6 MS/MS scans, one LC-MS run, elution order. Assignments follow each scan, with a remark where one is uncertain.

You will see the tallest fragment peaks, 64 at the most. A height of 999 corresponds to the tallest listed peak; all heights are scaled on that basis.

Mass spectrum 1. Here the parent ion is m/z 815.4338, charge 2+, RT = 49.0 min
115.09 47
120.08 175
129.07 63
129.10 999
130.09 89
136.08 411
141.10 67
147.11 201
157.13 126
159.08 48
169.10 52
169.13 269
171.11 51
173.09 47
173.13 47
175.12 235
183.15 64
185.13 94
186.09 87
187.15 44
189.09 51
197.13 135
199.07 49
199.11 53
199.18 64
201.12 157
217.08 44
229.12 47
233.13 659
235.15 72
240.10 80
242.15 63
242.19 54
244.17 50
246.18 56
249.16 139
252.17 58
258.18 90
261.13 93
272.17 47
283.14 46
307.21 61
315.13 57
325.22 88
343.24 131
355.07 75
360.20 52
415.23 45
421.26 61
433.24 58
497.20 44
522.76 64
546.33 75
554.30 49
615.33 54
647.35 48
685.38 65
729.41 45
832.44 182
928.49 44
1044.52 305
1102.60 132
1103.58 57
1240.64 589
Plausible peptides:
#1 M[+15.9949]IKPVPDNAPEFVR selected as M+1, 0.99
Ions assigned: imm F = 120.08; y1 = 175.12; b2-CH4SO = 197.13; a2 = 233.13; b2 = 261.13; internal NAP = 283.14; b3-CH4SO = 325.22; y3 = 421.26; y9++ = 522.76; y5 = 647.35; y7 = 832.44; y9 = 1044.52; y11 = 1240.64

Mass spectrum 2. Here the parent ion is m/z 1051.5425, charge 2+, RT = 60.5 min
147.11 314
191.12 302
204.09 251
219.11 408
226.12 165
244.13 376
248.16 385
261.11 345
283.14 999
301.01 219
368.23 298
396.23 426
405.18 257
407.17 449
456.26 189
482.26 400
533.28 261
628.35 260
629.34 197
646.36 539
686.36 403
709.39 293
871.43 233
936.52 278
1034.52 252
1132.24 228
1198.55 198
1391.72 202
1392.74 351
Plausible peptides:
#1 FAADKLKEM[+15.9949]DAGVNLSFTK selected as M+1, 0.99
Ions assigned: y1 = 147.11; a2 = 191.12; b2 = 219.11; internal DK = 244.13; y2 = 248.16; b4 = 405.18; y4 = 482.26; b5 = 533.28; b6-H2O = 628.35; b6-NH3 = 629.34; b6 = 646.36; y6 = 709.39; y9 = 936.52; y10-NH3 = 1034.52; y13-CH4SO = 1391.72

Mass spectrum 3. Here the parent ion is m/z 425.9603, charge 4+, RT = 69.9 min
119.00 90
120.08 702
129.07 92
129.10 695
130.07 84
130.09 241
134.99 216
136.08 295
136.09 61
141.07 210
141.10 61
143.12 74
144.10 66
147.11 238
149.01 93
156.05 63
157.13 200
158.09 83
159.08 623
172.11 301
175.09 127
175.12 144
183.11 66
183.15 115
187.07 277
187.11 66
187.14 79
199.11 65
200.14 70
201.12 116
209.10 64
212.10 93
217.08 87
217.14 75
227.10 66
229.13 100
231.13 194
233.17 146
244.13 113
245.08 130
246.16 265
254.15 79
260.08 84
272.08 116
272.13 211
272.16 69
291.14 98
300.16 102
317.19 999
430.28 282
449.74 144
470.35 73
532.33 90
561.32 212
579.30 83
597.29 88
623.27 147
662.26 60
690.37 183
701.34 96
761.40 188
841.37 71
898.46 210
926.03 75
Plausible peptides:
#1 DAIDEMKHAEMLAGR[+14.0157], 0.65
Ions assigned: a2 = 159.08; y1-NH3 = 172.11; b2 = 187.07; y2-NH3 = 229.13; y2 = 246.16; a3 = 272.16; y3-NH3 = 300.16; y3 = 317.19; y4 = 430.28; y8++ = 449.74; y5 = 561.32; y10++ = 579.30; y6 = 690.37; y12++ = 701.34; y7 = 761.40; y8 = 898.46

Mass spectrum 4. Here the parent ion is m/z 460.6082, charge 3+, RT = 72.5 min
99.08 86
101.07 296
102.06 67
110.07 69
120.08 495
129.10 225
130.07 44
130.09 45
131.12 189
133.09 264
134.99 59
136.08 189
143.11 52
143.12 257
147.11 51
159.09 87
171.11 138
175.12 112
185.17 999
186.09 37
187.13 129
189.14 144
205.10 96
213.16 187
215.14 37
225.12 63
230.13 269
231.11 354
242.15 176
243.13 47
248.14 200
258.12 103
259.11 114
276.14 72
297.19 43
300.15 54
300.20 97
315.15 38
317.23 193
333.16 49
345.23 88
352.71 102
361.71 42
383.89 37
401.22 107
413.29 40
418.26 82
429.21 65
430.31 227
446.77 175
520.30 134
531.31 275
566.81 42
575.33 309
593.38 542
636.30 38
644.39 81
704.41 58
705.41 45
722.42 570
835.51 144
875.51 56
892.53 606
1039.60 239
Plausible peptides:
#1 VLQFGLEYLKR[+14.0157], 0.55
#2 VLQFGLEYLK[+14.0157]R, 0.35
Ions assigned under the best match: imm Q = 101.07; imm E = 102.06; imm F = 120.08; imm Y = 136.08; internal GL-CO = 143.12; internal GL = 171.11; a2 = 185.17; y1 = 189.14; internal FG = 205.10; b2 = 213.16; internal LE-CO = 215.14; internal LE-H2O = 225.12; internal LQ = 242.15; internal LE = 243.13; internal QF-CO = 248.14; internal QF = 276.14; y4++ = 297.19; internal GLE = 300.15; y2-NH3 = 300.20; y2 = 317.23; internal QFG = 333.16; y5-H2O++ = 352.71; y5++ = 361.71; y3-NH3 = 413.29; y6++ = 418.26; y3 = 430.31; y7++ = 446.77; y8++ = 520.30; y9-H2O++ = 575.33; y4 = 593.38; y5-H2O = 704.41; y5 = 722.42; y6 = 835.51; y7-NH3 = 875.51; y7 = 892.53; y8 = 1039.60

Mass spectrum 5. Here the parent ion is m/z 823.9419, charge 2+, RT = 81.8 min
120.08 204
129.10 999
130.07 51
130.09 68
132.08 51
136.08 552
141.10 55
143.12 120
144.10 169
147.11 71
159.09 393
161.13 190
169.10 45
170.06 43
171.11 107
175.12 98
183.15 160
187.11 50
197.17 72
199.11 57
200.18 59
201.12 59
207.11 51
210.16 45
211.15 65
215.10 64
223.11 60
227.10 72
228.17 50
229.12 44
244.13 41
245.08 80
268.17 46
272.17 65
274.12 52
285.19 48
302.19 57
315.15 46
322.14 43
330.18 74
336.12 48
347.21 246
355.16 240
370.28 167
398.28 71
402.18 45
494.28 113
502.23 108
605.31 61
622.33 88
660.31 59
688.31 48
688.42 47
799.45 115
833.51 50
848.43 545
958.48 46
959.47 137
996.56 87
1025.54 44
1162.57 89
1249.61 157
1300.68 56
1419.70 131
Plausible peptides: not identified

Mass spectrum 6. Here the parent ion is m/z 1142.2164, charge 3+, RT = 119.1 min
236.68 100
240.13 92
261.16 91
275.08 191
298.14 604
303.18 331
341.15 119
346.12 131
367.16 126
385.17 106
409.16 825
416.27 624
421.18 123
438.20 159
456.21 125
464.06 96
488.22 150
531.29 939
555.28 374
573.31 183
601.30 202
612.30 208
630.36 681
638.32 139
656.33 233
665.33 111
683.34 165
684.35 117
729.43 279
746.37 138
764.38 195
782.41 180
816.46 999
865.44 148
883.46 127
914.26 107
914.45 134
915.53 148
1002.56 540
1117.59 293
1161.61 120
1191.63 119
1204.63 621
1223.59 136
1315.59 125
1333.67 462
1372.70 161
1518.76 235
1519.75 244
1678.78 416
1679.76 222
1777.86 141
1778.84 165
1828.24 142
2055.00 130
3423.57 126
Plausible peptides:
#1 VQPEASAVTPDGAFLYVC[+57.0215]N[+0.9840]AESDSVSVVDIQR, 0.40
#2 VQPEASAVTPDGAFLYVC[+57.0215]NAESDSVSVVDIQR selected as M+1, 0.30
Ions assigned under the best match: internal FL = 261.16; internal PEA = 298.14; y2 = 303.18; internal PDGA = 341.15; internal PEAS = 385.17; y3 = 416.27; internal PEASA = 456.21; internal PDGAF = 488.22; y4 = 531.29; internal PEASAV = 555.28; internal PDGAFL = 601.30; b6 = 612.30; y5 = 630.36; b7-H2O = 665.33; b7 = 683.34; y6 = 729.43; b8 = 782.41; y7 = 816.46; b9-H2O = 865.44; b9 = 883.46; y8 = 915.53; y9 = 1002.56; y10 = 1117.59; y11 = 1204.63; b13 = 1223.59; y12 = 1333.67; y14 = 1519.75; y15 = 1679.76; y16 = 1778.84; y18 = 2055.00

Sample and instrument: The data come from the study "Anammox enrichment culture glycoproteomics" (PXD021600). The study covers Candidatus Kuenenia stuttgartensis and Candidatus Brocadia sapporoensis. Proteolysis was carried out with trypsin. Instrument: Q Exactive, HCD.